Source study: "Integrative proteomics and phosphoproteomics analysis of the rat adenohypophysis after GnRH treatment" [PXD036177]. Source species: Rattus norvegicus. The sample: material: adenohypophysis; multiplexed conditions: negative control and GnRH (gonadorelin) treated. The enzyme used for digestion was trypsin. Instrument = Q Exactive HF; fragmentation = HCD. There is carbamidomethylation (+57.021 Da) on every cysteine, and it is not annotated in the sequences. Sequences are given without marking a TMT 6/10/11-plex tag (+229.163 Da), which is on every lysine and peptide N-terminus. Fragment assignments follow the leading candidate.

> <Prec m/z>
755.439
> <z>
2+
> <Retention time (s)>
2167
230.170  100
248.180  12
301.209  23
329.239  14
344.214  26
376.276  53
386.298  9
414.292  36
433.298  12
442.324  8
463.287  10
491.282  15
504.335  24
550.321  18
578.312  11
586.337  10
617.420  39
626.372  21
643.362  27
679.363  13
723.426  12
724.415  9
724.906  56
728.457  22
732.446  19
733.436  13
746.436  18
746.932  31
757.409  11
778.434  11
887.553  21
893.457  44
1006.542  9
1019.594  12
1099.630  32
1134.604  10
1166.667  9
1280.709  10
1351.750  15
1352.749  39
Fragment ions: y1 +K at 376.276, y2 +Q at 504.335, y3 +I at 617.420, y4 +D at 732.446, y7 +STV at 1019.594, y8 +F at 1166.667, b1 +N at 344.214, b2 +F at 491.282, b3 +S at 578.312, b4 +T at 679.363, b5 +V at 778.434, b6 +D at 893.457, b7 +I at 1006.542, b8 +Q at 1134.604, a2 at 463.287, a3 at 550.321, precursor-18^2 at 746.436, precursor-17^2 at 746.932, tag ion at 230.170
Suggested sequence: NFSTVDIQK
Assignment confidence: 0.99
Backbone bonds with an ion: 8 of 8
Source protein: DNA mismatch repair protein Msh2 (Msh2, P54275)
Residues: 538-546
Observed mass: 1508.863 Da